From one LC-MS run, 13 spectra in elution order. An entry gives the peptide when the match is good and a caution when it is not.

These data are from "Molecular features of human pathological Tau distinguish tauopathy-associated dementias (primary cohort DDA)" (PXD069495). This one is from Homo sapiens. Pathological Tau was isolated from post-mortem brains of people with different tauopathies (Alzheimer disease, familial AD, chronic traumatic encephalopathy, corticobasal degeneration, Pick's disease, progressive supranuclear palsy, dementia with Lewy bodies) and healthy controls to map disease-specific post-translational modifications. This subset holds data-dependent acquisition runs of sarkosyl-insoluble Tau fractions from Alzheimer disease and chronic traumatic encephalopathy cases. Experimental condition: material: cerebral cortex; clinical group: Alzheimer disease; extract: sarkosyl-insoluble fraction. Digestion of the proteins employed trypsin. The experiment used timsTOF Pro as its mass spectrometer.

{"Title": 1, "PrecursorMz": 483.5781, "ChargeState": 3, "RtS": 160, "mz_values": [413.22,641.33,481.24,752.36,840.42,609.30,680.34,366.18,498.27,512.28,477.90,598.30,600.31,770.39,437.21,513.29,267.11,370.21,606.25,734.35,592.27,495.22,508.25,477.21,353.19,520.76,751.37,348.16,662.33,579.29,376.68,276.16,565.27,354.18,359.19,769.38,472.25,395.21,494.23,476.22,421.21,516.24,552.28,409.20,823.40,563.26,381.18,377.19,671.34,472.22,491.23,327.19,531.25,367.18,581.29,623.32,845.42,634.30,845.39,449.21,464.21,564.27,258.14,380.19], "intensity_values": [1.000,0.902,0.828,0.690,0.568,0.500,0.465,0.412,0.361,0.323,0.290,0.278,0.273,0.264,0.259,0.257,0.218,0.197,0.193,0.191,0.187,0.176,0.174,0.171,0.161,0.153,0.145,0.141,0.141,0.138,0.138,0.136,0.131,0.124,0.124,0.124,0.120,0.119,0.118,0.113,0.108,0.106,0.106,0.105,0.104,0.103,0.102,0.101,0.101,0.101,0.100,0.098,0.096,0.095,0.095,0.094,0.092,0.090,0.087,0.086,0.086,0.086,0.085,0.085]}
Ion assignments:
* 276.16 = y_2
* 413.22 = y_3
* 512.28 = y_4
* 641.33 = y_5
* 769.38 = y_6
* 840.42 = y_7
* 353.19 = b_4
* 481.24 = b_5
* 609.30 = b_6
* 680.34 = b_7
* 258.14 = y_2-18
* 395.21 = y_3-18
* 623.32 = y_5-18
* 751.37 = y_6-18
* 752.36 = y_6-17
* 376.68 = y_6-17^2
* 823.40 = y_7-17
* 476.22 = y_8-17^2
* 464.21 = b_5-17
* 592.27 = b_6-17
* 662.33 = b_7-18
* 477.90 = prec-17^3
* 354.18 = internal PQQ
* 366.18 = internal EVH
* 495.22 = internal EVHE
Candidates, best first:
  T(-h2o)ATPQQAQEVHEK: 45%
  TAT(-h2o)PQQAQEVHEK: 45%
  something unlisted: 10%
The fragments leave the site open.

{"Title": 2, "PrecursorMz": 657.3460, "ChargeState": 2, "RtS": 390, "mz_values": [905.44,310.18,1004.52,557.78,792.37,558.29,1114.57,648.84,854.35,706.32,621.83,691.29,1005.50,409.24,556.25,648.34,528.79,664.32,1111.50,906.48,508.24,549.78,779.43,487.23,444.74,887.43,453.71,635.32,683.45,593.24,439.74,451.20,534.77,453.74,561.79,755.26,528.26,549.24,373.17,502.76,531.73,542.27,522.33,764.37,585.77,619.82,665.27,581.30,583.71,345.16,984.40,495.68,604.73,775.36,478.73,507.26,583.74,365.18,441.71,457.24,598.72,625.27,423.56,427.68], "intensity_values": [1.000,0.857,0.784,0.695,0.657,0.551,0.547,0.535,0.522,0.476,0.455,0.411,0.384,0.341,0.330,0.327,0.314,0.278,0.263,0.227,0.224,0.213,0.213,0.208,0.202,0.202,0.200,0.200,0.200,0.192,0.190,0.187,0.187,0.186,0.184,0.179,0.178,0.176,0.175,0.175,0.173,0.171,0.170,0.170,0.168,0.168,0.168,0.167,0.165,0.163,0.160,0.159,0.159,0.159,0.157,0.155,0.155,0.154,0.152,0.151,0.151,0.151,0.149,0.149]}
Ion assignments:
* 310.18 = y_2
* 409.24 = y_3
* 522.33 = y_4
* 779.43 = y_7
* 1114.57 = y_10
* 557.78 = y_10^2
* 621.83 = y_11^2
* 792.37 = b_8
* 905.44 = b_9
* 1004.52 = b_10
* 502.76 = b_10^2
* 507.26 = y_9-18^2
* 887.43 = b_9-18
* 648.34 = prec-18^2
* 648.84 = prec-17^2
Candidates, best first:
  AKT(-h2o)DHGAEIVYK: 45%
  AKTD(-h2o)HGAEIVYK: 40%
  something unlisted: 15%
The fragments leave the site open.

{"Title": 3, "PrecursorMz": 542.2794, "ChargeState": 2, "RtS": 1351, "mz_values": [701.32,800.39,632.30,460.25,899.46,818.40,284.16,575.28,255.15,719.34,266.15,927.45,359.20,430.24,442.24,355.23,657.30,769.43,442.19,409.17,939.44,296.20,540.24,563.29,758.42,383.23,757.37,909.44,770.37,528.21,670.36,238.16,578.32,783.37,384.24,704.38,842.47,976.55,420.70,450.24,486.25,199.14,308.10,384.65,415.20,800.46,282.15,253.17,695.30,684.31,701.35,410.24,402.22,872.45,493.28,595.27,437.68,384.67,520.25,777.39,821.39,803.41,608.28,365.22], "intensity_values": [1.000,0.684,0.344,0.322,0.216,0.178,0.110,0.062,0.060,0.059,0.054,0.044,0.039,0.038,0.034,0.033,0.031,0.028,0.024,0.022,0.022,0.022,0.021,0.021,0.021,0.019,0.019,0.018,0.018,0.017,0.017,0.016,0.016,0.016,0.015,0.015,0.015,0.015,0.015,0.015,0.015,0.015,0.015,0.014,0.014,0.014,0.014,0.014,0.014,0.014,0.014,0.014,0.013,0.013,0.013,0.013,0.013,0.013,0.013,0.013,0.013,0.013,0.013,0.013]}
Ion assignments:
* 359.20 = y_3
* 460.25 = y_4
* 575.28 = y_5
* 632.30 = y_6
* 701.32 = y_7
* 800.39 = y_8
* 899.46 = y_9
* 450.24 = y_9^2
* 284.16 = b_3
* 383.23 = b_4
* 909.44 = b_10
* 255.15 = y_2-17
* 442.24 = y_4-18
* 783.37 = y_8-17
* 266.15 = b_3-18
* 365.22 = b_4-18
* 355.23 = a_4
* 199.14 = internal VV
* 296.20 = internal PVV
Candidates, best first:
  SPVVS(-h2o)GDTSPR: 90%
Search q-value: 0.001

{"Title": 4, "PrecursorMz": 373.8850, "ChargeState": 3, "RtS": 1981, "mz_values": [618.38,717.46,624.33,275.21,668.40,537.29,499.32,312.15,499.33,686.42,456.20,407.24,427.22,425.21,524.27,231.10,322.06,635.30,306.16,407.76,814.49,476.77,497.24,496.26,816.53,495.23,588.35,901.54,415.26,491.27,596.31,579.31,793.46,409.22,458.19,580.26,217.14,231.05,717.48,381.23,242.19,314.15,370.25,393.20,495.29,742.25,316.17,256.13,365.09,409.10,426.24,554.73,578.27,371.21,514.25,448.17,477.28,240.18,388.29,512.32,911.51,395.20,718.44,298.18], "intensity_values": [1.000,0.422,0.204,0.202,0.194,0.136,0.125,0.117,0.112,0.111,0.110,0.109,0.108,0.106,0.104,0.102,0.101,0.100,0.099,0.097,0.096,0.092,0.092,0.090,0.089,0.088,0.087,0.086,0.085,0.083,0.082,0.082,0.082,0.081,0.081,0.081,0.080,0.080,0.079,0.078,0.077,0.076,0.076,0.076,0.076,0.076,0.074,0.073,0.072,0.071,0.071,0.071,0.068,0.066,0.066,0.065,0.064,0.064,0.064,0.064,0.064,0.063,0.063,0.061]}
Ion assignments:
* 275.21 = y_2
* 388.29 = y_3
* 618.38 = y_5
* 717.46 = y_6
* 814.49 = y_7
* 407.76 = y_7^2
* 901.54 = y_8
* 499.33 = y_4-18
* 668.40 = internal PVTELK
Candidates, best first:
  AFSPVTELKK: 99%
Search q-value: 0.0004

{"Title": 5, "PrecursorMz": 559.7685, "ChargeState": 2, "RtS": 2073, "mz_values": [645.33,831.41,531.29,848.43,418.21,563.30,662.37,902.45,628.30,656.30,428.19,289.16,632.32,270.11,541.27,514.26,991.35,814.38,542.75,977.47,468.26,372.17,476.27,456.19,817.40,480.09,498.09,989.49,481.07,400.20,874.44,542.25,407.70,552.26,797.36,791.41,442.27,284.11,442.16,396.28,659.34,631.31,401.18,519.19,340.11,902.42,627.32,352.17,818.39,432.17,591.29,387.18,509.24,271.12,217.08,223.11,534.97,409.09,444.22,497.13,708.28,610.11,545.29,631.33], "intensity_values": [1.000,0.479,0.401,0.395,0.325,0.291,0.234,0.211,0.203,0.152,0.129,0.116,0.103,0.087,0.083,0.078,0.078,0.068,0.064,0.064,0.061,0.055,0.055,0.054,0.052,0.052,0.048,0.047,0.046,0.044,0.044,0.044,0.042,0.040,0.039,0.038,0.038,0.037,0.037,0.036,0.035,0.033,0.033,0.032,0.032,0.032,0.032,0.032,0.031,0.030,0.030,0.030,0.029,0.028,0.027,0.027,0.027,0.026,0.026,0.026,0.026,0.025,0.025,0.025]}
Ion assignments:
* 289.16 = y_2
* 418.21 = y_3
* 531.29 = y_4
* 645.33 = y_5
* 831.41 = y_6
* 902.45 = y_7
* 989.49 = y_8
* 217.08 = b_2
* 400.20 = y_3-18
* 401.18 = y_3-17
* 514.26 = y_4-17
* 627.32 = y_5-18
* 628.30 = y_5-17
* 814.38 = y_6-17
* 407.70 = y_6-17^2
* 270.11 = b_3-18
* 456.19 = b_4-18
* 372.17 = internal AWN
Candidates, best first:
  ESAWNLENR: 99%
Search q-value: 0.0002

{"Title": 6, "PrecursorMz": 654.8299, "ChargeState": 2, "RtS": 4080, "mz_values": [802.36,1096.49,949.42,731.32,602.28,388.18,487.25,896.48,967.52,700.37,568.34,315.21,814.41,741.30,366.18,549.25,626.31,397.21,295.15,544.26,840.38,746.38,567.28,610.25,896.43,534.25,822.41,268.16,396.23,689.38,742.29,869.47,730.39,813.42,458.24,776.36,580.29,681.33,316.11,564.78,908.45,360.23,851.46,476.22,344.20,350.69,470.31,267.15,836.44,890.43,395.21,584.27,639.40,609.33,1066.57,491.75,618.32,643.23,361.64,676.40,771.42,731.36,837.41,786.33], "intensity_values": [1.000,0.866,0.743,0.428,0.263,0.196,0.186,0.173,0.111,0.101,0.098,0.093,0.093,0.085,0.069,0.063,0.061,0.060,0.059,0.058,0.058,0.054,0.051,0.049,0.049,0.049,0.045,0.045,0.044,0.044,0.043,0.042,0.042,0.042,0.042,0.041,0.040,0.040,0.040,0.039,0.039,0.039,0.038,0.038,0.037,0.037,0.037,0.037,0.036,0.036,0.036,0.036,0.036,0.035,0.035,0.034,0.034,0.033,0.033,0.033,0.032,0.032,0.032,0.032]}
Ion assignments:
* 388.18 = y_4
* 487.25 = y_5
* 602.28 = y_6
* 731.32 = y_7
* 802.36 = y_8
* 949.42 = y_9
* 1096.49 = y_10
* 360.23 = b_3
* 584.27 = y_6-18
* 316.11 = internal AED
* 366.18 = internal FFA
Candidates, best first:
  LVFFAEDVGSN(-nh3)K: 70%
  something unlisted: 30%

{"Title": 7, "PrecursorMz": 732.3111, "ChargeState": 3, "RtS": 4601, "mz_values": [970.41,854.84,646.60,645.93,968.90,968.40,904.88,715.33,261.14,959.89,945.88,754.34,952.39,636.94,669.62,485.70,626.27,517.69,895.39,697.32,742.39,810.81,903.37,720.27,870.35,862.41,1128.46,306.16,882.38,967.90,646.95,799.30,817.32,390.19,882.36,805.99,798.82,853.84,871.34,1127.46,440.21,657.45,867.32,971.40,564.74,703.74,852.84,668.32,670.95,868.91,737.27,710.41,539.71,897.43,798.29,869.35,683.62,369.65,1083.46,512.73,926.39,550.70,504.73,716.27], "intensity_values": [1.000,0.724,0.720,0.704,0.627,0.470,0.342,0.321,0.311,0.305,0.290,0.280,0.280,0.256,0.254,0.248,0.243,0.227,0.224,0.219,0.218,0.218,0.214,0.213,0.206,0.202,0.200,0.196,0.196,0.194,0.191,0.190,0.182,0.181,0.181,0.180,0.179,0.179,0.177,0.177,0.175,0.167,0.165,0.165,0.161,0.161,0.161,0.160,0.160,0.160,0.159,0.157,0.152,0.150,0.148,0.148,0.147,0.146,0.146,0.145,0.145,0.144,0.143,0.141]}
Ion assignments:
* 261.14 = y_2
* 390.19 = y_3
* 626.27 = b_5
* 697.32 = b_6
* 754.34 = b_7
* 869.35 = b_8
* 970.41 = b_9
* 485.70 = b_9^2
* 853.84 = b_16^2
* 903.37 = b_17^2
* 967.90 = b_18^2
* 306.16 = b_3-18
* 952.39 = b_9-18
Candidates, best first:
  SVHC(pam)QAGDTVGEGDLLVELE + an iron(III) ion in place of three protons (+52.911 Da) (site open): 40%
  something unlisted: 60%

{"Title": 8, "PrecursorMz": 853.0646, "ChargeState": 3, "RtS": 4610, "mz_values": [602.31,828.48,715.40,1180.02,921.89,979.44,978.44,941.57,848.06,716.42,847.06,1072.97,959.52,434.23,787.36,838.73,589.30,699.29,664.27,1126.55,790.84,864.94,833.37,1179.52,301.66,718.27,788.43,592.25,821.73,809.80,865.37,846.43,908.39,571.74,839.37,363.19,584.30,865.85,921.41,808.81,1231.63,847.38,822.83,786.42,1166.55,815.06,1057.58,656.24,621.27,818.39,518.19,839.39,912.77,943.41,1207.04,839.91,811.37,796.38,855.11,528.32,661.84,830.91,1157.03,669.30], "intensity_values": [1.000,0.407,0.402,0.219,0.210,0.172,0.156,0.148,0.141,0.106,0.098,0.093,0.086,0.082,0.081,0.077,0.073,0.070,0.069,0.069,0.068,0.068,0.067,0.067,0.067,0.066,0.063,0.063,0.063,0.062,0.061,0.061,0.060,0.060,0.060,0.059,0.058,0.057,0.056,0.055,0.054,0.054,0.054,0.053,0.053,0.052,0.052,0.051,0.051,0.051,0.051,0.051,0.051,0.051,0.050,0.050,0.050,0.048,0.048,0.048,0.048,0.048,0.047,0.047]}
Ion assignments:
* 363.19 = y_3
* 434.23 = y_4
* 602.31 = y_6
* 301.66 = y_6^2
* 715.40 = y_7
* 828.48 = y_8
* 941.57 = y_9
* 1179.52 = y_21^2
* 589.30 = b_5
* 846.43 = b_8
* 959.52 = b_9
* 664.27 = b_12^2
* 808.81 = b_14^2
* 865.37 = b_15^2
* 921.89 = b_16^2
* 978.44 = b_17^2
* 584.30 = y_6-18
* 790.84 = y_14-18^2
* 847.06 = prec-18^3
* 847.38 = prec-17^3
Candidates, best first:
  AKPYEGSILEADC(pam)DILIPAASEK + an iron(III) ion in place of three protons (+52.911 Da) (site open): 90%

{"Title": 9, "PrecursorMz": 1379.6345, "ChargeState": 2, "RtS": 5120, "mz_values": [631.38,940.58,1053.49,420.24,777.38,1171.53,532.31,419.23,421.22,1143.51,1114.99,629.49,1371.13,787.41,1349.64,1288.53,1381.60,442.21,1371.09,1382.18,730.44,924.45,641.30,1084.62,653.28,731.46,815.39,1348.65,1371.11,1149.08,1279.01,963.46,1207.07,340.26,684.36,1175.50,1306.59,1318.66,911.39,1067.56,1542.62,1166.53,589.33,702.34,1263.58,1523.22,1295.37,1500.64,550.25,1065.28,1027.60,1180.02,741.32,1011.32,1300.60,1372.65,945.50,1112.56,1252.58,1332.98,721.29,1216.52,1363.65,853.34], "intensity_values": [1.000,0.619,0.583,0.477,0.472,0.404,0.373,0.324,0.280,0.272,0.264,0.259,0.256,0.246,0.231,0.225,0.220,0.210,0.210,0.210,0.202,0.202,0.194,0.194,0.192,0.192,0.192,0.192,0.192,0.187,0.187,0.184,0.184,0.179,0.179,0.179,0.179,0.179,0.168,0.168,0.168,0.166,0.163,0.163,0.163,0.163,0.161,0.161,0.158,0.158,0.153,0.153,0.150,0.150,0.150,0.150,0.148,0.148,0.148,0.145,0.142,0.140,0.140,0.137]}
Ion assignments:
* 419.23 = y_4
* 532.31 = y_5
* 631.38 = y_6
* 730.44 = y_7
* 940.58 = y_9
* 1027.60 = y_10
* 1084.62 = y_11
* 1300.60 = y_23^2
* 550.25 = b_5
* 777.38 = b_7
* 924.45 = b_8
* 1053.49 = b_9
* 1306.59 = b_24^2
* 1371.13 = prec-17^2
Candidates, best first:
  SAVEYNIFEGM(ox)EC(triox)HGSPLVVISQGK: 85%
  something unlisted: 15%
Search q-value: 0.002

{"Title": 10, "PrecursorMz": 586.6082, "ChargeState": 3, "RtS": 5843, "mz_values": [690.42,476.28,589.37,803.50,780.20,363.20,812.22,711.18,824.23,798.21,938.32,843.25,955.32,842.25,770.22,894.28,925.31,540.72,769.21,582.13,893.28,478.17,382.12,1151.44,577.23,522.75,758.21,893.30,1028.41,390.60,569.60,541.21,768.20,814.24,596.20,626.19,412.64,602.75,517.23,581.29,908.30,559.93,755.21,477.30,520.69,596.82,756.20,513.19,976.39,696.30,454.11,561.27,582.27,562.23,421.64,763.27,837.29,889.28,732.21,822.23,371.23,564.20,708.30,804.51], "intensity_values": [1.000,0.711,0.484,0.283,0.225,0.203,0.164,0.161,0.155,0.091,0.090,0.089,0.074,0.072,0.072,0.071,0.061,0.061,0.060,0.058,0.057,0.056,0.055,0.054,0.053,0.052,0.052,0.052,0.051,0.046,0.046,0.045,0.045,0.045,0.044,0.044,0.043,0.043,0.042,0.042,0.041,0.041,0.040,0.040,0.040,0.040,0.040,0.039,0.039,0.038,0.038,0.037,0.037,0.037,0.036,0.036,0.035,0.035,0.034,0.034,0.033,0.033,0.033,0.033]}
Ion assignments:
* 363.20 = y_3
* 476.28 = y_4
* 589.37 = y_5
* 690.42 = y_6
* 803.50 = y_7
* 755.21 = b_7
* 842.25 = b_8
* 955.32 = b_9
* 824.23 = b_8-18
* 1151.44 = b_11-18
Candidates, best first:
  GLGTDEESILTLLTSR and an iron(III) ion in place of three protons (+52.911 Da), position not fixed by the fragments: 40%
  something unlisted: 60%

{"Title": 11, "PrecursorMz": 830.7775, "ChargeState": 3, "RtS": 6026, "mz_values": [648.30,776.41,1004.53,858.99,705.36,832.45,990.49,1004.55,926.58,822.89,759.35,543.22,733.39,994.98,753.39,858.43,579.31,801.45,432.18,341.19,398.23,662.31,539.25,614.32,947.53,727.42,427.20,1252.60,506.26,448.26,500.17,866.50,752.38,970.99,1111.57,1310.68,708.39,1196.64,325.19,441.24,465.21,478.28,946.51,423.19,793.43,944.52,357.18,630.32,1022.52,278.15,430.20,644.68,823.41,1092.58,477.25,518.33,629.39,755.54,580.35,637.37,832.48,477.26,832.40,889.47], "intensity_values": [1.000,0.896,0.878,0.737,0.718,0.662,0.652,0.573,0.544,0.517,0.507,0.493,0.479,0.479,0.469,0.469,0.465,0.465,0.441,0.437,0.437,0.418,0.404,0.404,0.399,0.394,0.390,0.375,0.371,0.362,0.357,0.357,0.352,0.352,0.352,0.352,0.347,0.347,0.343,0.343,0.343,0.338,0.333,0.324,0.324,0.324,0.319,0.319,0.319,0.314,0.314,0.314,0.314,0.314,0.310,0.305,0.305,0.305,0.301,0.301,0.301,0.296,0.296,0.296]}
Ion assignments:
* 278.15 = y_2
* 506.26 = y_4
* 705.36 = y_6
* 776.41 = y_7
* 889.47 = y_8
* 946.51 = y_9
* 648.30 = b_7
* 832.40 = b_9
* 759.35 = y_7-17
* 970.99 = y_19-17^2
Candidates, best first:
  AYVAAGDLAPINAFIGGLAAQEVMK: 85%
  something unlisted: 15%
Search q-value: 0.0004

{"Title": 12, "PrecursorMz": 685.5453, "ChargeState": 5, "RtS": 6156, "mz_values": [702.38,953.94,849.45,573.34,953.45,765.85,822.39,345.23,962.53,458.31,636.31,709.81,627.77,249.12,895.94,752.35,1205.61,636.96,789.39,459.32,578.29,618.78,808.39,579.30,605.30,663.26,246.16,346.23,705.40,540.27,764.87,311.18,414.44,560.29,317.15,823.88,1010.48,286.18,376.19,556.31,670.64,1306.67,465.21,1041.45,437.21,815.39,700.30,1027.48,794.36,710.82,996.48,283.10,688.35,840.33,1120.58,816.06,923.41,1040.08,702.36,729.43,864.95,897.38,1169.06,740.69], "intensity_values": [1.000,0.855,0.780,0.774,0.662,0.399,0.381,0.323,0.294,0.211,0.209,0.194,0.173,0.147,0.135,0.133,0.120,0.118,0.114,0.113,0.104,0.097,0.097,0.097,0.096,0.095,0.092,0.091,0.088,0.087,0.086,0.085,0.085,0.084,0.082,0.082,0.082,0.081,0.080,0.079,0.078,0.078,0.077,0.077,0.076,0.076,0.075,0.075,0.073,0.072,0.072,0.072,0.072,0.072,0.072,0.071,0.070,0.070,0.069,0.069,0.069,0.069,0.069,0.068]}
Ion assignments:
* 246.16 = y_2
* 345.23 = y_3
* 458.31 = y_4
* 573.34 = y_5
* 702.38 = y_6
* 849.45 = y_7
* 962.53 = y_8
* 1205.61 = y_11
* 1306.67 = y_12
* 822.39 = b_14^2
* 895.94 = b_15^2
* 953.45 = b_16^2
* 556.31 = y_5-17
* 376.19 = internal FDL
* 953.94 = b_16^2 iso1
Candidates, best first:
  LHDSISEEGFH(ox)YLVFDLVTGGELFEDIVAR: 20%
  LH(ox)DSISEEGFHYLVFDLVTGGELFEDIVAR: 15%
  something unlisted: 65%
The fragments leave the site open.

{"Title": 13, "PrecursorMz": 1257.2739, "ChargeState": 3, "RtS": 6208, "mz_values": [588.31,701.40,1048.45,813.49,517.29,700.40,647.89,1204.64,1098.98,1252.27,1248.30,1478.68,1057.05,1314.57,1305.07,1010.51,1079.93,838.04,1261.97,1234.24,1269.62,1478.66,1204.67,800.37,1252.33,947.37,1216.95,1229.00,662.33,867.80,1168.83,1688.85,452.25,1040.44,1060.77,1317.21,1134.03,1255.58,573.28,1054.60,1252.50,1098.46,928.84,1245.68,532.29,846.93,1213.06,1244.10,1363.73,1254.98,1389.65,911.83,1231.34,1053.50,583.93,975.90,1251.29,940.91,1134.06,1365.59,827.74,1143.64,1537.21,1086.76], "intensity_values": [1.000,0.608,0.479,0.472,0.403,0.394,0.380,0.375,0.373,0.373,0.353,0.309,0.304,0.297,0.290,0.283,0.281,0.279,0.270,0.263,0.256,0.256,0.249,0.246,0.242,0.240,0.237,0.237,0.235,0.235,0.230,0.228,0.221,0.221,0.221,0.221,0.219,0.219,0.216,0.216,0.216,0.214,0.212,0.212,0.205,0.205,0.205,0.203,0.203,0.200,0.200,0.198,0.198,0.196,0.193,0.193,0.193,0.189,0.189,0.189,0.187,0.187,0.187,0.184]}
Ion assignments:
* 588.31 = y_5
* 701.40 = y_6
* 1143.64 = y_10
* 1048.45 = b_17^2
* 1478.66 = b_25^2
* 947.37 = b_7-18
* 1305.07 = b_22-18^2
Candidates, best first:
  EIYC(pam)HM(ox)TC(pam)ATDTNNIQVVFDAVTDIIIANNLR(cit): 55%
  something unlisted: 45%